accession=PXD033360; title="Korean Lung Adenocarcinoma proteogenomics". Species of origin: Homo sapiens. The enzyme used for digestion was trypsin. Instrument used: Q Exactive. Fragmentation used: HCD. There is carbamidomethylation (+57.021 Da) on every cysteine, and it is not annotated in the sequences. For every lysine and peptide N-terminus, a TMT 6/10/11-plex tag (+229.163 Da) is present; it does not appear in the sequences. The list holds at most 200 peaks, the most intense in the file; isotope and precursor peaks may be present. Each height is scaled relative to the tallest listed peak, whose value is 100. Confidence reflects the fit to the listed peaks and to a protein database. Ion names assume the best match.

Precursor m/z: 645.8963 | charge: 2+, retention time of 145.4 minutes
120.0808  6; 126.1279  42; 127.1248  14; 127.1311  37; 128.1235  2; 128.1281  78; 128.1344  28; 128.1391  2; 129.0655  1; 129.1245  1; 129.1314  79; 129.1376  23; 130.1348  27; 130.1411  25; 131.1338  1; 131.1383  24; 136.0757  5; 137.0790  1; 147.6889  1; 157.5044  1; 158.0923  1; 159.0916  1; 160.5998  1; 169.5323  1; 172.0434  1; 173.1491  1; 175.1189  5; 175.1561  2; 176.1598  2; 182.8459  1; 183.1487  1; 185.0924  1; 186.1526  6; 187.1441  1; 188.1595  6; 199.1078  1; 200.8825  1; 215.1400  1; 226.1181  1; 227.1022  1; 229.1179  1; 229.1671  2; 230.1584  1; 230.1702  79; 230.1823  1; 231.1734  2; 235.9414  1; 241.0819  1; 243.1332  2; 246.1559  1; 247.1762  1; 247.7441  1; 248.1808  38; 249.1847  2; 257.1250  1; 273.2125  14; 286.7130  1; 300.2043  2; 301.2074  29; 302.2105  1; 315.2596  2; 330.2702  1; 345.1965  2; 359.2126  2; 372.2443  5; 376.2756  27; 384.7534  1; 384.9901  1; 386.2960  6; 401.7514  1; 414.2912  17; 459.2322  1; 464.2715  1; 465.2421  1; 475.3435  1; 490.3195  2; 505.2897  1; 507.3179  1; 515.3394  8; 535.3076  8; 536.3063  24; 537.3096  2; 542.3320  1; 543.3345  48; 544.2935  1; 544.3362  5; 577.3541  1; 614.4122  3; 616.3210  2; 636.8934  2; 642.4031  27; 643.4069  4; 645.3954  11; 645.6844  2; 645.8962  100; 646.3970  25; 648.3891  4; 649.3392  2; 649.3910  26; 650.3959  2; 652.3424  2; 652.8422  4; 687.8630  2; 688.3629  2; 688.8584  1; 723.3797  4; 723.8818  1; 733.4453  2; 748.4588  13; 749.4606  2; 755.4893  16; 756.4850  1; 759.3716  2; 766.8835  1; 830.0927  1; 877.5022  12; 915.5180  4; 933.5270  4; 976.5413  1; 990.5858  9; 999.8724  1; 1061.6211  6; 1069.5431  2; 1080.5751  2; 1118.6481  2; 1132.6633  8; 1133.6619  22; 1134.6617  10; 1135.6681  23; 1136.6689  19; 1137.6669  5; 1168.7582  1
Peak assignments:
prec++	645.8962
tag reporter	129.1314
cleaved tag	230.1702
tag reporter	128.1281
b3	543.3345
tag reporter	126.1279
tag reporter	127.1311
b1	301.2074
tag reporter	128.1344
b4	642.4031
tag reporter	130.1348
y1	376.2756
y3	649.3910
tag reporter	130.1411
prec++ iso1	646.3970
tag reporter	131.1383
y2	536.3063
tag reporter	129.1376
b2	414.2912
b5	755.4893
tag reporter	127.1248
a1	273.2125
y4	748.4588
y5	877.5022
y6	990.5858
a3	515.3394
a2	386.2960
b3 iso1	544.3362
b6	915.5180
b4 iso1	643.4069
a4	614.4122
y4 iso1	749.4606
y2 iso1	537.3096
tag reporter	128.1391
LE internal	243.1332
cleaved tag iso1	231.1734
tag reporter	128.1235
prec-H2O++	636.8934
y3 iso1	650.3959
LE-CO internal	215.1400
tag reporter	131.1338
EV internal	229.1179
b1 iso1	302.2105
tag reporter	129.1245
Peptide: ALEVLCK
Posterior probability: 0.99
Could also be: n/a
Modified residues: only the fixed ones; Mass error: -0.2 ppm; Intensity explained: 76%; Organism: Homo sapiens; Precursor neutral mass: 1289.778 Da